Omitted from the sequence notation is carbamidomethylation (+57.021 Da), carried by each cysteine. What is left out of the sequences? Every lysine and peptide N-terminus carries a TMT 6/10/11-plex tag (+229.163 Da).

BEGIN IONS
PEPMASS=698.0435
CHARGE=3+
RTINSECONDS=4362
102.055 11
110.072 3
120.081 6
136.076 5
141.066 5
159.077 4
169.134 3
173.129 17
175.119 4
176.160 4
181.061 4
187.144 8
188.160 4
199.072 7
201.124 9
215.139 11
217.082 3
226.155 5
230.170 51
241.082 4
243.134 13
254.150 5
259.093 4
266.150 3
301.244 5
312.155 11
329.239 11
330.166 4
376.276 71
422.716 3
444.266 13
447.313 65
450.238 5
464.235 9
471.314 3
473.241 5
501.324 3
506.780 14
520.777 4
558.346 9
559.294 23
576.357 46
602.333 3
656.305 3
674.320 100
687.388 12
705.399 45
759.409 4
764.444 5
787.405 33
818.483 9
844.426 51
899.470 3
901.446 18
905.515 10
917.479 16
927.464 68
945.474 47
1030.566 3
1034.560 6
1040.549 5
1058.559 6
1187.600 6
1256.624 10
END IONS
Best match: VDDDLGTIESLEEAK 0.99
Formula: C84[13C]8H152N18[15N]2O34
Monoisotopic mass: 2091.0989 Da
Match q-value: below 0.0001
From protein: Myosin-10 (Myh10, Q61879)
Position in protein: 1380-1394
Protein's organism: Mus musculus
Observed mass: 2091.109 Da
Order not fixed by the main ion series: none
Peak assignments: {"b4": 674.320, "y1": 376.276, "b7-H2O": 927.464, "y2": 447.313, "tag ion": 230.170, "b6": 844.426, "b7": 945.474, "y3": 576.357, "y4": 705.399, "b5": 787.405, "b3": 559.294, "internal-SL-CO": 173.129, "a7": 917.479, "internal-IE": 243.134, "b2": 444.266, "y4-H2O": 687.388, "b1": 329.239, "internal-TI": 215.139, "imm(E)": 102.055, "internal-IES-H2O": 312.155, "y6": 905.515, "b10-H2O": 1256.624, "y3-H2O": 558.346, "internal-SL": 201.124, "y5": 818.483, "internal-TI-CO": 187.144, "internal-ES-H2O": 199.072, "b8": 1058.559, "y7": 1034.560, "b9": 1187.600, "a1": 301.244, "b8-H2O": 1040.549, "internal-GT-H2O": 141.066, "a5": 759.409, "internal-EE-H2O": 241.082, "internal-IES": 330.166, "internal-EE": 259.093, "internal-GT": 159.077, "internal-ES": 217.082, "a8": 1030.566, "b4-H2O": 656.305}

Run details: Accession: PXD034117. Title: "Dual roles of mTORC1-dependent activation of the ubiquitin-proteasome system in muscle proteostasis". The analysed material came from Mus musculus. The sample: material: skeletal muscle. Digest: trypsin. Data acquired on Q Exactive HF.